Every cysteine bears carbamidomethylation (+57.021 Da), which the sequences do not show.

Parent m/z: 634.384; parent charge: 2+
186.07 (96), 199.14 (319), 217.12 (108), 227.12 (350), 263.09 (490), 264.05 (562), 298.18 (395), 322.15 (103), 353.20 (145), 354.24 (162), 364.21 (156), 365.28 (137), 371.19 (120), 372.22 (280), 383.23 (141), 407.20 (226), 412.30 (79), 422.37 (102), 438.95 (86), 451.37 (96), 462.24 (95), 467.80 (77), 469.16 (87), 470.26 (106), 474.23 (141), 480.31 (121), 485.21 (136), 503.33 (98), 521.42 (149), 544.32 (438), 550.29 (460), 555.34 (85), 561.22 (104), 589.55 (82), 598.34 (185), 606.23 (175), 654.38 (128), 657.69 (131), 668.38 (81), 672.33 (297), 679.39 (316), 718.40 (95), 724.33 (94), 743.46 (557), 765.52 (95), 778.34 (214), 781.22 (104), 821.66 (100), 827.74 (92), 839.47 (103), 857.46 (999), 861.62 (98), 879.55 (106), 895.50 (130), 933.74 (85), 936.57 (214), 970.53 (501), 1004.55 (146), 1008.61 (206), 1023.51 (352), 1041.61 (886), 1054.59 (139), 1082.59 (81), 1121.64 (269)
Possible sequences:
1) ILALNAQHFLK | 0.99
Molecular formula: C60H98N16O14; Theoretical neutral mass: 1266.7448 Da; Explained intensity: 47%; Backbone bonds with an ion: 9 of 10; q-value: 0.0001; Measured neutral mass: 1266.753 Da
Peaks accounted for:
- y7, 857.46
- y9, 1041.61
- y6, 743.46
- y8, 970.53
- y4, 544.32
- b3, 298.18
- b2, 227.12
- a2, 199.14
- y5, 672.33
- y6++, 372.22
- b10, 1121.64
- y3, 407.20
- b9, 1008.61
- y9++, 521.42
- a4, 383.23
- b8, 861.62
- b7, 724.33

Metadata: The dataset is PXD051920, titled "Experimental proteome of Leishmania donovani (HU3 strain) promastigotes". Source organism: Leishmania donovani. Sample details: strain: HU3; material: promastigote cells; time: mid-logarithmic growth phase; medium: RPMI with 10% fetal bovine serum and hemin. The enzyme used for digestion was trypsin. Measurements were performed with LTQ Orbitrap Velos as the instrument. Fragment masses are of low resolution, good to about 0.5 m/z.